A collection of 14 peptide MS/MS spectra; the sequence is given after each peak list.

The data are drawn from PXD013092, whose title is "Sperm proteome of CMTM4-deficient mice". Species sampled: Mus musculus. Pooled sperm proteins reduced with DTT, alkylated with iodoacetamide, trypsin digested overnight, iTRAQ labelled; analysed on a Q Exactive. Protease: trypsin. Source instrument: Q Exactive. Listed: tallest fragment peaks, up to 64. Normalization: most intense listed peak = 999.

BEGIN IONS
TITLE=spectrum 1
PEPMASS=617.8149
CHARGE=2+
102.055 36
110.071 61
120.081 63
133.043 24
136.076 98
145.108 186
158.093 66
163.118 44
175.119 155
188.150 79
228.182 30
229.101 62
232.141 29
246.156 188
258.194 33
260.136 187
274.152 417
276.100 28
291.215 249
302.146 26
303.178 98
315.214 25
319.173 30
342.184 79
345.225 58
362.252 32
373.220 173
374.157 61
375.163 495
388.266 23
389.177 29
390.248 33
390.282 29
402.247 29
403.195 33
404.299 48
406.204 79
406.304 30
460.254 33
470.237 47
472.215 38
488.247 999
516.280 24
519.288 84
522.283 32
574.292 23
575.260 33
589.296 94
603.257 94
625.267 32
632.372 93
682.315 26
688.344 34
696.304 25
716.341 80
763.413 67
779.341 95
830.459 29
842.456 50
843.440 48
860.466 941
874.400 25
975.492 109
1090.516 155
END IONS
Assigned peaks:
| m/z | ion |
|---|---|
| 488.247 | y9++ |
| 860.466 | y8 |
| 375.163 | b2 |
| 260.136 | b1 |
| 145.108 | intact tag |
| 175.119 | y1 |
| 975.492 | y9 |
| 603.257 | b4 |
| 632.372 | y6 |
| 519.288 | y5 |
| 716.341 | b5 |
| 342.184 | PML internal |
| 406.204 | y4 |
| 763.413 | y7 |
| 158.093 | y1-NH3 |
| 229.101 | PM internal |
| 842.456 | y8-H2O |
| 843.440 | y8-NH3 |
| 472.215 | b3 |
| 688.344 | a5 |
| 575.260 | a4 |
| 319.173 | y3 |
| 232.141 | y2 |
| 389.177 | y4-NH3 |
| 302.146 | y3-NH3 |
Peptide call: [+144.1021]-DDPMLLSSGR (0.99)
Intensity explained: 61%
Taxon: Mus musculus
Measured neutral mass: 1233.615 Da

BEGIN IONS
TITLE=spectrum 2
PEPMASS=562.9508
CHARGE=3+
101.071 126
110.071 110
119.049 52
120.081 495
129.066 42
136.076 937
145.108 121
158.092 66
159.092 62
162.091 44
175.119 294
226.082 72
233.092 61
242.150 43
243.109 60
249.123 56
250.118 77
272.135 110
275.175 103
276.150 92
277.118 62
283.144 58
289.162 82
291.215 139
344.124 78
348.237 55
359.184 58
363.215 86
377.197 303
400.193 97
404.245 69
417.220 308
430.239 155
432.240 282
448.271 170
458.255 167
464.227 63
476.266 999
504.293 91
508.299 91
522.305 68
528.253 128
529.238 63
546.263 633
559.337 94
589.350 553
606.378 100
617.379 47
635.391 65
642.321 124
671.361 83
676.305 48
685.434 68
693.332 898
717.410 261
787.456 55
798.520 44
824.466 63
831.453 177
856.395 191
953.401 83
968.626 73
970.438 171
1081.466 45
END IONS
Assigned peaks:
| m/z | ion |
|---|---|
| 476.266 | b3 |
| 136.076 | Y immonium |
| 693.332 | y5 |
| 546.263 | y4 |
| 589.350 | b4 |
| 120.081 | F immonium |
| 417.220 | y3 |
| 377.197 | b2 |
| 175.119 | y1 |
| 717.410 | b5 |
| 856.395 | y6 |
| 831.453 | b6 |
| 970.438 | y7 |
| 448.271 | a3 |
| 458.255 | b3-H2O |
| 528.253 | y4-H2O |
| 101.071 | Q immonium |
| 145.108 | intact tag |
| 272.135 | y2-NH3 |
| 400.193 | y3-NH3 |
| 276.150 | b1 |
| 289.162 | y2 |
| 158.092 | y1-NH3 |
| 529.238 | y4-NH3 |
| 277.118 | FE internal |
| 243.109 | QN internal |
| 359.184 | b2-H2O |
| 249.123 | FE-CO internal |
| 676.305 | y5-NH3 |
| 1081.466 | y8-NH3 |
| 242.150 | LQ internal |
Peptide call: [+144.1021]-MTVLQNYFEQNR (0.99)
Intensity explained: 74%
Taxon: Mus musculus
Measured neutral mass: 1685.831 Da

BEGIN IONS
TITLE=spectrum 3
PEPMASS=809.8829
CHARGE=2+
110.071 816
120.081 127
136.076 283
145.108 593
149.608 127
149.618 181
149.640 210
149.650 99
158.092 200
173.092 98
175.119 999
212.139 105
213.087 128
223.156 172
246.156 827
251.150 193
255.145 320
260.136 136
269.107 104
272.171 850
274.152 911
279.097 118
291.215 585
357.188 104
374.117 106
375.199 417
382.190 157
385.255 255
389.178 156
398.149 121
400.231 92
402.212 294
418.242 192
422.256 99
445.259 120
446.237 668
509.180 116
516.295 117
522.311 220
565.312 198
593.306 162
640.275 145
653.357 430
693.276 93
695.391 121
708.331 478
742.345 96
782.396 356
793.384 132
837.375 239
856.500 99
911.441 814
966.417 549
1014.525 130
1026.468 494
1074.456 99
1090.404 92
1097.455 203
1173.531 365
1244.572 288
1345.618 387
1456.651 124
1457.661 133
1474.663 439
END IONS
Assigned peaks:
| m/z | ion |
|---|---|
| 175.119 | y1 |
| 274.152 | b1 |
| 272.171 | y2 |
| 246.156 | a1 |
| 110.071 | H immonium |
| 911.441 | y7 |
| 446.237 | b3 |
| 145.108 | intact tag |
| 966.417 | b7 |
| 1026.468 | y8 |
| 708.331 | b5 |
| 653.357 | y5 |
| 375.199 | b2 |
| 1345.618 | y11 |
| 1173.531 | y9 |
| 782.396 | y6 |
| 255.145 | y2-NH3 |
| 1244.572 | y10 |
| 385.255 | y3 |
| 837.375 | b6 |
| 522.311 | y4 |
| 1097.455 | b8 |
| 158.092 | y1-NH3 |
| 565.312 | a4 |
| 251.150 | HL internal |
| 418.242 | a3 |
| 223.156 | HL-CO internal |
| 593.306 | b4 |
| 382.190 | MHL internal |
| 120.081 | F immonium |
| 398.149 | EMH internal |
| 374.117 | DEE internal |
| 357.188 | b2-H2O |
| 269.107 | MH internal |
| 173.092 | TA internal |
Peptide call: [+144.1021]-ETAFDEEMHLPR (0.99)
Intensity explained: 74%
Taxon: Mus musculus
Measured neutral mass: 1617.751 Da

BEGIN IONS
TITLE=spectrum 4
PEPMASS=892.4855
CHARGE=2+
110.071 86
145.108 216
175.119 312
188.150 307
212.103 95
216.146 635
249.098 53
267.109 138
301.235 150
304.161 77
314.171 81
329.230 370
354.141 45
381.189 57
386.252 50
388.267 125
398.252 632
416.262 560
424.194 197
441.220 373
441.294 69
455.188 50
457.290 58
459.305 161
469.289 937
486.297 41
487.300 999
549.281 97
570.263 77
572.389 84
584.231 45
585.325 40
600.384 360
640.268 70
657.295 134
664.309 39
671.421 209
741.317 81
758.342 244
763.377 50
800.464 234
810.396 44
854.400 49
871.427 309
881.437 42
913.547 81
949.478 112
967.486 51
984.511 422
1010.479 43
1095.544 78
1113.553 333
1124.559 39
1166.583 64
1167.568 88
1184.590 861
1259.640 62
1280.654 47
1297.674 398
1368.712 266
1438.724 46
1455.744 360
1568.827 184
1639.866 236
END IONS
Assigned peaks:
| m/z | ion |
|---|---|
| 487.300 | b4 |
| 469.289 | b4-H2O |
| 1184.590 | y10 |
| 216.146 | b1 |
| 398.252 | b3-H2O |
| 416.262 | b3 |
| 984.511 | y8 |
| 1297.674 | y11 |
| 441.220 | y3 |
| 329.230 | b2 |
| 1455.744 | y13 |
| 600.384 | b5 |
| 1113.553 | y9 |
| 175.119 | y1 |
| 871.427 | y7 |
| 188.150 | a1 |
| 1368.712 | y12 |
| 758.342 | y6 |
| 800.464 | b7 |
| 145.108 | intact tag |
| 671.421 | b6 |
| 424.194 | y3-NH3 |
| 1568.827 | y14 |
| 459.305 | a4 |
| 301.235 | a2 |
| 267.109 | EH internal |
| 657.295 | y5 |
| 388.267 | a3 |
| 1167.568 | y10-NH3 |
| 110.071 | H immonium |
| 572.389 | a5 |
| 314.171 | IAE internal |
| 741.317 | y6-NH3 |
| 913.547 | b8 |
| 1095.544 | y9-H2O |
| 304.161 | y2 |
| 570.263 | y4 |
| 640.268 | y5-NH3 |
| 1166.583 | y10-H2O |
| 249.098 | EH-H2O internal |
| 967.486 | y8-NH3 |
| 455.188 | TSEH internal |
| 854.400 | y7-NH3 |
| 1280.654 | y11-NH3 |
| 1438.724 | y13-NH3 |
| 354.141 | SEH internal |
Peptide call: [+144.1021]-ALSAIAELLTSEHER (0.99)
Intensity explained: 91%
Measured neutral mass: 1782.956 Da

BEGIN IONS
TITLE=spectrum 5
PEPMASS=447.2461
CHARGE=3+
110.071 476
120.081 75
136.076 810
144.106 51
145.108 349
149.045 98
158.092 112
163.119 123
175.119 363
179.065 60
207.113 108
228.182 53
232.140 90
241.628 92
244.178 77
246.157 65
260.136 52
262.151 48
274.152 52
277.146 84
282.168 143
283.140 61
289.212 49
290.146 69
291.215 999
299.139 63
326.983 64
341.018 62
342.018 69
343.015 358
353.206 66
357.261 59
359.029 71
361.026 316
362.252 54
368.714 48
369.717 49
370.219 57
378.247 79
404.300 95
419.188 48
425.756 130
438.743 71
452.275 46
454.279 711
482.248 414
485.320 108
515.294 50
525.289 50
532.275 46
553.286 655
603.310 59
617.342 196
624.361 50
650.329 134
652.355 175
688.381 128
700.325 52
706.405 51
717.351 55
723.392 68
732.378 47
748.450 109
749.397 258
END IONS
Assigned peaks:
| m/z | ion |
|---|---|
| 291.215 | y1 |
| 136.076 | Y immonium |
| 454.279 | y2 |
| 553.286 | b4 |
| 110.071 | H immonium |
| 482.248 | b3 |
| 145.108 | intact tag |
| 617.342 | y3 |
| 652.355 | b5 |
| 282.168 | b1 |
| 688.381 | y4 |
| 241.628 | b3++ |
| 277.146 | b4++ |
| 723.392 | b6 |
| 353.206 | b2 |
| 525.289 | a4 |
| 624.361 | a5 |
Peptide call: [+144.1021]-HAEAVAYYK[+144.1021] (0.99)
Intensity explained: 56%
Taxon: Mus musculus
Measured neutral mass: 1338.716 Da

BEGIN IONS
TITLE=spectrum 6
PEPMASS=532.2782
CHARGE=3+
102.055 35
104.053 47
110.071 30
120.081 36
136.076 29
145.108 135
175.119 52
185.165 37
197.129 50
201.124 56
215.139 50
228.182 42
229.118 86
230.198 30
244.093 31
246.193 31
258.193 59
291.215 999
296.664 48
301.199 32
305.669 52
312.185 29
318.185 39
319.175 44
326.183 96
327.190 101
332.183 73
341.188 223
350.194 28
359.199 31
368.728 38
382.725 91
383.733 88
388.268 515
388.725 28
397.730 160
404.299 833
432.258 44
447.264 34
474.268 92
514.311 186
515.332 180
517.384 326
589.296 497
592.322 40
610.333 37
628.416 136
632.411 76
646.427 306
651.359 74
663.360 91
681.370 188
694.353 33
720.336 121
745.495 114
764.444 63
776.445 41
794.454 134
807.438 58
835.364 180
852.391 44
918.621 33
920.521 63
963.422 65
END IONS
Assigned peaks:
| m/z | ion |
|---|---|
| 291.215 | y1 |
| 404.299 | y2 |
| 589.296 | b4 |
| 835.364 | b6 |
| 515.332 | y3-H2O |
| 145.108 | intact tag |
| 720.336 | b5 |
| 474.268 | b3 |
| 229.118 | VE internal |
| 632.411 | y4 |
| 963.422 | b7 |
| 258.193 | b1 |
| 201.124 | VE-CO internal |
| 104.053 | M immonium |
| 102.055 | E immonium |
| 244.093 | DQ internal |
| 230.198 | a1 |
Peptide call: [+144.1021]-ITDDMDQVELK[+144.1021] (0.99)
Intensity explained: 46%
Taxon: Mus musculus
Measured neutral mass: 1593.813 Da

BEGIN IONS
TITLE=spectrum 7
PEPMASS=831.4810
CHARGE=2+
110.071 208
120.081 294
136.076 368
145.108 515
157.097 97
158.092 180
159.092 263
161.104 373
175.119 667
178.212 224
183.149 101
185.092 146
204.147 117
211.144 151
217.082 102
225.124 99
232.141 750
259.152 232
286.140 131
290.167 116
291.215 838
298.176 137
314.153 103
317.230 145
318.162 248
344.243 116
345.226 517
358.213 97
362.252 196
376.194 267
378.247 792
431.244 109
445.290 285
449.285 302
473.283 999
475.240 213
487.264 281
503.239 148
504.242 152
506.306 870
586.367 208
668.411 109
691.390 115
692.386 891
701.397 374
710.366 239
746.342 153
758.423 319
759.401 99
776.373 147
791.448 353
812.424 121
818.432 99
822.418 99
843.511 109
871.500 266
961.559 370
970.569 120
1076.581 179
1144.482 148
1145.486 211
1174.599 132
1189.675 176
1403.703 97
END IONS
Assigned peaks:
| m/z | ion |
|---|---|
| 473.283 | b3 |
| 692.386 | y5 |
| 506.306 | y4 |
| 291.215 | y1 |
| 378.247 | y2 |
| 232.141 | b1 |
| 345.226 | b2 |
| 145.108 | intact tag |
| 701.397 | b5 |
| 961.559 | y8 |
| 791.448 | y6 |
| 758.423 | b6 |
| 449.285 | y3 |
| 445.290 | a3 |
| 871.500 | b7 |
| 159.092 | W immonium |
| 586.367 | b4 |
| 1076.581 | y9 |
| 1189.675 | y10 |
| 317.230 | a2 |
| 286.140 | LDG internal |
| 970.569 | b8 |
| 204.147 | a1 |
| 843.511 | a7 |
Peptide call: [+144.1021]-SIQLDGLVWGASK[+144.1021] (0.90)
Intensity explained: 58%
Taxon: Mus musculus
Measured neutral mass: 1660.947 Da

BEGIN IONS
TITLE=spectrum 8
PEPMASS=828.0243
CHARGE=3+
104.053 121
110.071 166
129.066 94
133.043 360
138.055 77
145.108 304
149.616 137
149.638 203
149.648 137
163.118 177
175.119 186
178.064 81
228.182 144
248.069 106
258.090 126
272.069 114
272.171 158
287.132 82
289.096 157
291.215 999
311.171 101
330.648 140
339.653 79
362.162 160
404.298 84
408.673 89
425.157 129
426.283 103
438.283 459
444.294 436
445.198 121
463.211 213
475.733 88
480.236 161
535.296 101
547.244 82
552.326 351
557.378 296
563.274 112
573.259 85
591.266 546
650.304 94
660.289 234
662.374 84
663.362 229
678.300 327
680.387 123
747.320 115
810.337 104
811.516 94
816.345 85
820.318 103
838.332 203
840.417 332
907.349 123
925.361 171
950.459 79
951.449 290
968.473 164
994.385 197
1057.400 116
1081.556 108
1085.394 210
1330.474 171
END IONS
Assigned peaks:
| m/z | ion |
|---|---|
| 291.215 | y1 |
| 591.266 | b4 |
| 438.283 | y2 |
| 133.043 | C(cam) immonium |
| 552.326 | y3 |
| 840.417 | y5 |
| 678.300 | b5 |
| 145.108 | intact tag |
| 951.449 | y6-NH3 |
| 660.289 | b5-H2O |
| 663.362 | y4-NH3 |
| 463.211 | b3 |
| 1085.394 | b8 |
| 838.332 | b6 |
| 1330.474 | b11 |
| 925.361 | b7 |
| 968.473 | y6 |
| 362.162 | b2 |
| 289.096 | QC[+57.0215] internal |
| 907.349 | b7-H2O |
| 680.387 | y4 |
| 104.053 | M immonium |
| 445.198 | b3-H2O |
| 1057.400 | a8 |
| 563.274 | a4 |
| 1081.556 | y7 |
| 248.069 | SC[+57.0215] internal |
| 810.337 | a6 |
| 820.318 | b6-H2O |
| 535.296 | y3-NH3 |
| 129.066 | GA internal |
| 650.304 | a5 |
| 573.259 | b4-H2O |
| 662.374 | y4-H2O |
Peptide call: [+144.1021]-GC[+57.0215]TQSC[+57.0215]SC[+57.0215]MGGAIQC[+57.0215]QNFK[+144.1021] (0.99)
Intensity explained: 64%
Measured neutral mass: 2481.051 Da

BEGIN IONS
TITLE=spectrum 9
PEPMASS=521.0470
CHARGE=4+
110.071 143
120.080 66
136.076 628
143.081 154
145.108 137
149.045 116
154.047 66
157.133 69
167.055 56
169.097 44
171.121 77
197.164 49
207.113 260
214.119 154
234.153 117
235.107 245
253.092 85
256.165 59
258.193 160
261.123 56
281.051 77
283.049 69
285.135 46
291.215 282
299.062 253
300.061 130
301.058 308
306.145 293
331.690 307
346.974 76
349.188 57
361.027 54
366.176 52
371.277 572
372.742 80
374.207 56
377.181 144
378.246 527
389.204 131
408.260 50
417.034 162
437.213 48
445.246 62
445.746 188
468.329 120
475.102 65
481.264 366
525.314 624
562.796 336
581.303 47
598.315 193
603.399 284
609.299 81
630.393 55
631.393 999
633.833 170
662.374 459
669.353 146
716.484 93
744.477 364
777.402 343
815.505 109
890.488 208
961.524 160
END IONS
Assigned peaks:
| m/z | ion |
|---|---|
| 631.393 | b4 |
| 136.076 | Y immonium |
| 525.314 | y3 |
| 371.277 | b2 |
| 378.246 | y2 |
| 662.374 | y4 |
| 481.264 | y7++ |
| 744.477 | b5 |
| 777.402 | y5 |
| 562.796 | y8++ |
| 331.690 | y4++ |
| 306.145 | AAY internal |
| 603.399 | a4 |
| 291.215 | y1 |
| 207.113 | AY-CO internal |
| 235.107 | AY internal |
| 890.488 | y6 |
| 598.315 | y9++ |
| 445.746 | y6++ |
| 633.833 | y10++ |
| 258.193 | b1 |
| 961.524 | y7 |
| 143.081 | AA internal |
| 214.119 | AAA internal |
| 669.353 | y11++ |
| 377.181 | AAAY internal |
| 110.071 | H immonium |
| 145.108 | intact tag |
| 389.204 | y5++ |
| 468.329 | b3 |
| 716.484 | a5 |
| 253.092 | DH internal |
| 120.080 | F immonium |
| 445.246 | PYLA internal |
| 256.165 | LAA internal |
| 374.207 | LPY internal |
| 261.123 | PY internal |
| 366.176 | LDH internal |
| 437.213 | ALDH internal |
| 285.135 | HF internal |
Peptide call: [+144.1021]-ILPYLAAAYALDHFSK[+144.1021] (0.99)
Intensity explained: 81%
Taxon: Mus musculus
Measured neutral mass: 2080.159 Da

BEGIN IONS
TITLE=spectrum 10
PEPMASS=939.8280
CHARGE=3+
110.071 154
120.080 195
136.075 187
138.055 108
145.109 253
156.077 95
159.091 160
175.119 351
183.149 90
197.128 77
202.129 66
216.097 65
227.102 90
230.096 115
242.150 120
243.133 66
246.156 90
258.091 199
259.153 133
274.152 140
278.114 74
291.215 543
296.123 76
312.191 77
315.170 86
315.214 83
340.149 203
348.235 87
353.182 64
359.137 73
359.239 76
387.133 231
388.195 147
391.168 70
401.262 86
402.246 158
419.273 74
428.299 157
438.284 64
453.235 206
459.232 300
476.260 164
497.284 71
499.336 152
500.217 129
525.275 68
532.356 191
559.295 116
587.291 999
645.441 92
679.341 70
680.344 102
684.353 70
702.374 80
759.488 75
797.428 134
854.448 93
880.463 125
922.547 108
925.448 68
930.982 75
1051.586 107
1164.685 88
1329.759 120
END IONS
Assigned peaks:
| m/z | ion |
|---|---|
| 587.291 | b4 |
| 291.215 | y1 |
| 459.232 | b3 |
| 145.109 | intact tag |
| 387.133 | PC[+57.0215]E internal |
| 258.091 | PC[+57.0215] internal |
| 532.356 | y3 |
| 136.075 | Y immonium |
| 402.246 | y2-NH3 |
| 388.195 | b2 |
| 797.428 | b6 |
| 259.153 | b1 |
| 500.217 | PC[+57.0215]EI internal |
| 880.463 | b7-H2O |
| 242.150 | IQ internal |
| 559.295 | a4 |
| 230.096 | PC[+57.0215]-CO internal |
| 922.547 | y6 |
| 1051.586 | y7 |
| 645.441 | y4 |
| 1164.685 | y8 |
| 401.262 | y2-H2O |
| 312.191 | PLT internal |
| 759.488 | y5 |
| 278.114 | YN internal |
| 419.273 | y2 |
| 359.137 | TPC[+57.0215] internal |
| 243.133 | EI internal |
Peptide call: [+144.1021]-NEAQPLTPC[+57.0215]EIQQLEYNLLQK[+144.1021] (0.99)
Intensity explained: 56%
Taxon: Mus musculus
Measured neutral mass: 2816.462 Da

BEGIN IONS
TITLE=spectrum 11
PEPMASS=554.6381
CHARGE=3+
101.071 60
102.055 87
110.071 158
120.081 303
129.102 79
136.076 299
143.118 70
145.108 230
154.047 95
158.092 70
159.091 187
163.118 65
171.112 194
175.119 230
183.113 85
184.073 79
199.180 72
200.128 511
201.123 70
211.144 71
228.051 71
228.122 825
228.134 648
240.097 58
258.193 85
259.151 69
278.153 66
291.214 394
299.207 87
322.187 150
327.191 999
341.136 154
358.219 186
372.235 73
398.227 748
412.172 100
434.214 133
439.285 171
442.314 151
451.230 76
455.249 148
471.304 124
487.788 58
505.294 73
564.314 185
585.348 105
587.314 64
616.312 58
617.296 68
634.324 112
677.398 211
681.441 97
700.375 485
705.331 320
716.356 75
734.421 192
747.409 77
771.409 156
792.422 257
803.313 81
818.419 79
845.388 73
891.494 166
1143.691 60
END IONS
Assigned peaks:
| m/z | ion |
|---|---|
| 700.375 | b5 |
| 120.081 | F immonium |
| 792.422 | y6 |
| 145.108 | intact tag |
| 175.119 | y1 |
| 677.398 | y5 |
| 358.219 | b2 |
| 564.314 | y4 |
| 891.494 | y7 |
| 771.409 | b6 |
| 322.187 | y2 |
| 471.304 | b3 |
| 585.348 | b4 |
| 102.055 | E immonium |
| 451.230 | y3 |
| 158.092 | y1-NH3 |
| 259.151 | b1 |
Peptide call: [+144.1021]-NVLNDAVDLLEFR (0.99)
Intensity explained: 27%
Taxon: Mus musculus
Measured neutral mass: 1660.892 Da

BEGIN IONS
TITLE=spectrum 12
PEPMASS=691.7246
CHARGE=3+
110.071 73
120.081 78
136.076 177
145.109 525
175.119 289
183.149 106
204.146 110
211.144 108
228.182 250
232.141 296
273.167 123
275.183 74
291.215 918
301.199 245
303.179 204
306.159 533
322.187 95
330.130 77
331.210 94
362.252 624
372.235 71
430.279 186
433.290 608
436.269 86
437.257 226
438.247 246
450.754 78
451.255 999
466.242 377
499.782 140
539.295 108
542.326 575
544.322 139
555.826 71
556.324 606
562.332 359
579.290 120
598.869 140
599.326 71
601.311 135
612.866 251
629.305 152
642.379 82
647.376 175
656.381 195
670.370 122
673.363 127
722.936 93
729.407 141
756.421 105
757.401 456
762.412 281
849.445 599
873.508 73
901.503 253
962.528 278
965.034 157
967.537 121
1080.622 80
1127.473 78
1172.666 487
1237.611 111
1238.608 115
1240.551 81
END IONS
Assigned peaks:
| m/z | ion |
|---|---|
| 451.255 | b5++ |
| 291.215 | y1 |
| 362.252 | y2 |
| 433.290 | y3 |
| 556.324 | b7++ |
| 849.445 | y7 |
| 145.109 | intact tag |
| 1172.666 | y10 |
| 466.242 | b3 |
| 562.332 | y4 |
| 232.141 | b1 |
| 762.412 | y6 |
| 962.528 | y8 |
| 901.503 | b5 |
| 612.866 | b8++ |
| 438.247 | a3 |
| 303.179 | b2 |
| 656.381 | b9++ |
| 136.076 | Y immonium |
| 647.376 | b9-H2O++ |
| 629.305 | b4 |
| 499.782 | b6++ |
| 544.322 | y4-H2O |
| 601.311 | a4 |
| 673.363 | y5-H2O |
| 670.370 | AYYK[+144.1021] internal |
| 204.146 | a1 |
| 211.144 | PL internal |
| 183.149 | PL-CO internal |
| 756.421 | b11++ |
| 722.936 | y11++ |
| 436.269 | YK[+144.1021] internal |
| 330.130 | AEE internal |
| 275.183 | a2 |
| 873.508 | a5 |
Peptide call: [+144.1021]-SAYYK[+144.1021]PLLSAEEAAK[+144.1021] (0.99)
Intensity explained: 68%
Taxon: Mus musculus
Measured neutral mass: 2072.152 Da

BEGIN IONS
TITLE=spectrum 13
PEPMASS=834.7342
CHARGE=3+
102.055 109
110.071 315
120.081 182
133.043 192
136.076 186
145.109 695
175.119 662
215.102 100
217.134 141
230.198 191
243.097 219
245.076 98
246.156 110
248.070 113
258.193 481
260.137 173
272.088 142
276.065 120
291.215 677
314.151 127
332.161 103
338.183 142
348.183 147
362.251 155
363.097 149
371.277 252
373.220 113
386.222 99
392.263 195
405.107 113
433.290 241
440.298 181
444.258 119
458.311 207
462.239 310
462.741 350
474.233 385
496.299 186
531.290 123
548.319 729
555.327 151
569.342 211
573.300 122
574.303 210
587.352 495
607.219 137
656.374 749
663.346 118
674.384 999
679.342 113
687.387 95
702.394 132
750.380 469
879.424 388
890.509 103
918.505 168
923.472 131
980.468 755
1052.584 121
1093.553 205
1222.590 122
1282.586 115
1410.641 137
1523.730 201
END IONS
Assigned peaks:
| m/z | ion |
|---|---|
| 145.109 | intact tag |
| 291.215 | y1 |
| 474.233 | b3 |
| 110.071 | H immonium |
| 392.263 | y2 |
| 133.043 | C(cam) immonium |
| 136.076 | Y immonium |
| 120.081 | F immonium |
| 260.137 | b1 |
| 555.327 | y3 |
| 702.394 | y4 |
Peptide call: [+144.1021]-DVDPDC[+57.0215]AQHYQDVLFYTK[+144.1021] (0.90)
Intensity explained: 21%
Taxon: Mus musculus
Measured neutral mass: 2501.181 Da

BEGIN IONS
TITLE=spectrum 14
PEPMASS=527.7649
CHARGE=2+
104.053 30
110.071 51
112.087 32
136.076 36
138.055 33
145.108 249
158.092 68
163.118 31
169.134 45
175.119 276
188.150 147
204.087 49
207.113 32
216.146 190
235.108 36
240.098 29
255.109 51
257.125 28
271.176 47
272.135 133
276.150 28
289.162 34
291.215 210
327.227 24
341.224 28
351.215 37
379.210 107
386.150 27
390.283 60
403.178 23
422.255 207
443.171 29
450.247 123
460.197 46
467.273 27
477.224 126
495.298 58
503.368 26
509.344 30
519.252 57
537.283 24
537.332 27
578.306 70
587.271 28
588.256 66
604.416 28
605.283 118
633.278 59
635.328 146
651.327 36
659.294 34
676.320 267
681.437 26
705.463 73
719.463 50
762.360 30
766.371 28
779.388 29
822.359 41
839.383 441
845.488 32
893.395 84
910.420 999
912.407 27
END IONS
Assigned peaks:
| m/z | ion |
|---|---|
| 839.383 | y7 |
| 175.119 | y1 |
| 676.320 | y6 |
| 145.108 | intact tag |
| 422.255 | a3 |
| 216.146 | b1 |
| 188.150 | a1 |
| 635.328 | b5 |
| 272.135 | y2-NH3 |
| 477.224 | y4 |
| 450.247 | b3 |
| 605.283 | y5 |
| 379.210 | b2 |
| 578.306 | b4 |
| 158.092 | y1-NH3 |
| 588.256 | y5-NH3 |
| 519.252 | p-NH3++ |
| 460.197 | y4-NH3 |
| 822.359 | y7-NH3 |
| 351.215 | a2 |
| 136.076 | Y immonium |
| 235.108 | YA internal |
| 289.162 | y2 |
| 659.294 | y6-NH3 |
| 112.087 | R-NH3 immonium |
| 207.113 | YA-CO internal |
| 104.053 | M immonium |
| 257.125 | AQG internal |
| 766.371 | b6 |
| 403.178 | y3-NH3 |
Peptide call: [+144.1021]-AYAQGMNR (0.99)
Intensity explained: 57%
Taxon: Mus musculus
Measured neutral mass: 1053.515 Da